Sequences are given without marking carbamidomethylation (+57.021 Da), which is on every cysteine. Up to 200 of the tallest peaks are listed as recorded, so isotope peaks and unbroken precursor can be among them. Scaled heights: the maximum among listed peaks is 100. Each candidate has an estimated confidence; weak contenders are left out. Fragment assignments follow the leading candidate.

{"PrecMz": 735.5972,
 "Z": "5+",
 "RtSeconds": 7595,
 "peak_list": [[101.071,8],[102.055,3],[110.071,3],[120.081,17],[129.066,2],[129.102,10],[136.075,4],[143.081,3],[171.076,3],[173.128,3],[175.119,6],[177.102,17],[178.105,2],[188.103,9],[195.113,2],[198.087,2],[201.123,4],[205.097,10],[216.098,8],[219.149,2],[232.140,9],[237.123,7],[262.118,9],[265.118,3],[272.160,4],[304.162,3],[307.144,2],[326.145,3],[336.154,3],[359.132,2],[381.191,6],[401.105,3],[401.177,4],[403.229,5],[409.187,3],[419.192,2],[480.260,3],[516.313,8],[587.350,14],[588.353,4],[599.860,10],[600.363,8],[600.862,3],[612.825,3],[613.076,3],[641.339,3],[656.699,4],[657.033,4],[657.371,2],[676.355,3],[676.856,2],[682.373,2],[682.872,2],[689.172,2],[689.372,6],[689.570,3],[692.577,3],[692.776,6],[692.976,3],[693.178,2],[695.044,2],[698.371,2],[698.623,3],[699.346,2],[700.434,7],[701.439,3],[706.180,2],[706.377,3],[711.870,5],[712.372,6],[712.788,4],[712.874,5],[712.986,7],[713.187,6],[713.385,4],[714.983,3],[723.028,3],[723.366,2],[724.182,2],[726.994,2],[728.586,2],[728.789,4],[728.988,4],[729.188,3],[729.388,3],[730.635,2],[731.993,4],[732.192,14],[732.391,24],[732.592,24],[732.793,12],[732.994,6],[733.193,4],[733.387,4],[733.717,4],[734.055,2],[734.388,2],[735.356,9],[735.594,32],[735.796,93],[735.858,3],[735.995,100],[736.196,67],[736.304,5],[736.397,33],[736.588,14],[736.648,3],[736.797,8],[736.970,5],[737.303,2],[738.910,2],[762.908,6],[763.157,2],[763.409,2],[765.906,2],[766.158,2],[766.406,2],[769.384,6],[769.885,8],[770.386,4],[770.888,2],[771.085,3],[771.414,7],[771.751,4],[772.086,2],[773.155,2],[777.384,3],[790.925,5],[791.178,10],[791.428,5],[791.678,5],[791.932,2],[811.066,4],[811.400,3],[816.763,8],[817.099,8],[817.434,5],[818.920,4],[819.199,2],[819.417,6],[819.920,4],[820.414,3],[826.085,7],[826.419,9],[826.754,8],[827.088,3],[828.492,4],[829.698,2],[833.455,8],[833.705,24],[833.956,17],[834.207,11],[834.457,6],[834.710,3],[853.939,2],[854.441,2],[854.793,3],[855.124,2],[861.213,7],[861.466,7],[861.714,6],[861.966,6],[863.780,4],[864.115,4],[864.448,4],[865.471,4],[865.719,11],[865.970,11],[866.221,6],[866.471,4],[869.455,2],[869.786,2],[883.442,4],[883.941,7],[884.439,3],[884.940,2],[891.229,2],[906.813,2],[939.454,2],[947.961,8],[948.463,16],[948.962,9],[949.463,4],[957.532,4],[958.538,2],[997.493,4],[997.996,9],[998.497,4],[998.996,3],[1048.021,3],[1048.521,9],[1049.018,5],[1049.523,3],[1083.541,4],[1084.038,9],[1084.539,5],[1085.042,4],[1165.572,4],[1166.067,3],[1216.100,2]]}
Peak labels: imm(Q) = 101.071; imm(E) = 102.055; imm(H) = 110.071; y1 = 175.119; a2 = 188.103; b2-18 = 198.087; b2 = 216.098; y2 = 304.162; b3-18 = 326.145; b4 = 401.177; y3 = 403.229; y4 = 516.313; y5 = 587.350; y5+i = 588.353; y10^2 = 599.860; y10^2+i = 600.363; y10^2+2i = 600.862; y17^3 = 656.699; y17^3+i = 657.033; y17^3+2i = 657.371; b12^2 = 682.373; b12^2+i = 682.872; y30^5 = 692.577; y30^5+i = 692.776; y30^5+2i = 692.976; y30^5+3i = 693.178; y18^3 = 695.044; y6 = 700.434; y6+i = 701.439; y31^5 = 712.788; y31^5+i = 712.986; y31^5+2i = 713.187; y12-17^2 = 713.385; precursor-18^5 = 731.993; precursor-17^5 = 732.192; precursor-17^5+i = 732.391; precursor-17^5+2i = 732.592; precursor-17^5+3i = 732.793; precursor^5 = 735.594; precursor^5+i = 735.796; precursor^5+2i = 735.995; precursor^5+3i = 736.196; b13^2 = 738.910; y20^3 = 771.085; y20^3+i = 771.414; y20^3+2i = 771.751; y20^3+3i = 772.086; y21^3 = 816.763; y21^3+i = 817.099; y21^3+2i = 817.434; b22^3 = 826.085; b22^3+i = 826.419; b22^3+2i = 826.754; b22^3+3i = 827.088; y7 = 828.492; b15^2 = 853.939; b15^2+i = 854.441; b23^3 = 863.780; b23^3+i = 864.115; b23^3+2i = 864.448; y8 = 957.532; y8+i = 958.538
Likeliest peptide: NTQGILKETQLHLDDALRGQEDLKEQLAIVER (confidence 0.90)
Formula: C157H265N47O54; Calculated mass: 3672.9435 Da; Backbone bonds with an ion: 18 of 31; Protein match: Myosin-8 (MYH8, P13535); Protein positions: 1648-1679; Precursor neutral mass: 3672.950 Da; Order not fixed by the main ion series: Q3-G4, I5-L11, A16-D22

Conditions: Sample from Homo sapiens. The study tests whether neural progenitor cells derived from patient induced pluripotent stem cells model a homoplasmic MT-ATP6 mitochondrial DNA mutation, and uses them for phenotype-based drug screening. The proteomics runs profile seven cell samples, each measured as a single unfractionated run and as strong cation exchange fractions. Sample conditions: method: strong cation exchange fractionation; extract: strong cation exchange peptide fraction; fraction: SCX fraction 2. Digestion protease: trypsin. The spectra were recorded with HCD fragmentation.